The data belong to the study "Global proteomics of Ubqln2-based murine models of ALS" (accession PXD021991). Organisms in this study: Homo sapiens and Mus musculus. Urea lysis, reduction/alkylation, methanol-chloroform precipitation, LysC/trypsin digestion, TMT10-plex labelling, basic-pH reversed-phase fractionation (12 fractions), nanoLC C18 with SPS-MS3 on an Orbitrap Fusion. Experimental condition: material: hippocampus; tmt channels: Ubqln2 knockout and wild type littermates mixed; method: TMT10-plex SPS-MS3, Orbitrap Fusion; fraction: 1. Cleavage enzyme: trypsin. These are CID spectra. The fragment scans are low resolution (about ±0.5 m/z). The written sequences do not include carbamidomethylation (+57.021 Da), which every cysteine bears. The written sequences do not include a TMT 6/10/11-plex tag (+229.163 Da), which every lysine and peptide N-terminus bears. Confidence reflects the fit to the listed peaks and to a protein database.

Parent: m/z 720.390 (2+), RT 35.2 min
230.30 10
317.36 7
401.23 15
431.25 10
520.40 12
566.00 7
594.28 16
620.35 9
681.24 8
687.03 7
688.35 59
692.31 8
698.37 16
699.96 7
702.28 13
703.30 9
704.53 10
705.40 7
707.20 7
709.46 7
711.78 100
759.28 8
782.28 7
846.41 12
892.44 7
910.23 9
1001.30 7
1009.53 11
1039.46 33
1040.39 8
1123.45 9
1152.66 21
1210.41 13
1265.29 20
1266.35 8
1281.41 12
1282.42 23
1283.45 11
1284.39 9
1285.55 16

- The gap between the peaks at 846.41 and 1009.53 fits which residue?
  The spacing of 163.12 matches tyrosine (Y), whose residue mass is 163.06.

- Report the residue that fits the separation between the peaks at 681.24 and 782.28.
  Subtraction gives 101.04, which matches the residue mass of threonine (T) (101.05).

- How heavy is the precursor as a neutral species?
  Result 1438.765 Da; calc: (m/z − 1.00728) × 2.

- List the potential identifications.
  SNYSTQELLR
Conf.: 99%

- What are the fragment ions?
  b1 at 317.36, y3 at 401.23, b2 at 431.25, b3 at 594.28, b4 at 681.24, y6 at 759.28, b5 at 782.28, y7 at 846.41, b6-H2O at 892.44, y8 at 1009.53, b7 at 1039.46, b7 13C at 1040.39, y9 at 1123.45, b8 at 1152.66

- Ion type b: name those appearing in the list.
  b1, b2, b3, b4, b5, b7 and b8.

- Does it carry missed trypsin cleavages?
  No.

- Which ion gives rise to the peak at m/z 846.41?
  m/z 846.41 is identified as y7, representing the last 7 residues (STQELLR), charge 1+.